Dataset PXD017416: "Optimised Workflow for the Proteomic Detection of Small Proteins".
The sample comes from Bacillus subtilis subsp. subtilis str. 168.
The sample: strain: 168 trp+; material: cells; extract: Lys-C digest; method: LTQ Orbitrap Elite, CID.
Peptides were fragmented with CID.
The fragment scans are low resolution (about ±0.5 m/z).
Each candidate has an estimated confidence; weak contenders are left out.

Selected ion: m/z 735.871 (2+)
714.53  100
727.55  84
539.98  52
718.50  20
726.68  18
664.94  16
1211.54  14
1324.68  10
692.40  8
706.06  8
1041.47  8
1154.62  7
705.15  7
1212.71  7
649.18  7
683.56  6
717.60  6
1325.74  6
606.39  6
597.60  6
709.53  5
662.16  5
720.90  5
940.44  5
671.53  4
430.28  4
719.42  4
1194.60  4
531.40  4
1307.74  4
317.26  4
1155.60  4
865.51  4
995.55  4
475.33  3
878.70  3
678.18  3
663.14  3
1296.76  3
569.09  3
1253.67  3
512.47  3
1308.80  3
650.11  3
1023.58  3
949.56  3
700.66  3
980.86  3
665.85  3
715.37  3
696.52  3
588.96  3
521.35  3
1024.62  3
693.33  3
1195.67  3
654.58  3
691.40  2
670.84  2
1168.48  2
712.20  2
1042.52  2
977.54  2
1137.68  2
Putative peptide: (+43.01)-SFDGRGNYTLGIK (90%)
Molecular formula: C64H99N19O21
Theoretical neutral mass: 1469.7263 Da
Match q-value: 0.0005
Protein's organism: Bacillus subtilis
Fragment ions: 539.98 -> y10²⁺; 726.68 -> precursor-H2O²⁺; 1211.54 -> b11; 1324.68 -> b12; 1041.47 -> b9; 1154.62 -> b10; 1212.71 -> b11+i; 1325.74 -> b12+i; 606.39 -> b5; 940.44 -> b8; 430.28 -> y4; 1194.60 -> b11-NH3; 531.40 -> y5; 1307.74 -> b12-NH3; 317.26 -> y3; 1155.60 -> b10+i; 865.51 -> y8; 1308.80 -> b12-NH3+i; 1195.67 -> b11-NH3+i; 1042.52 -> b9+i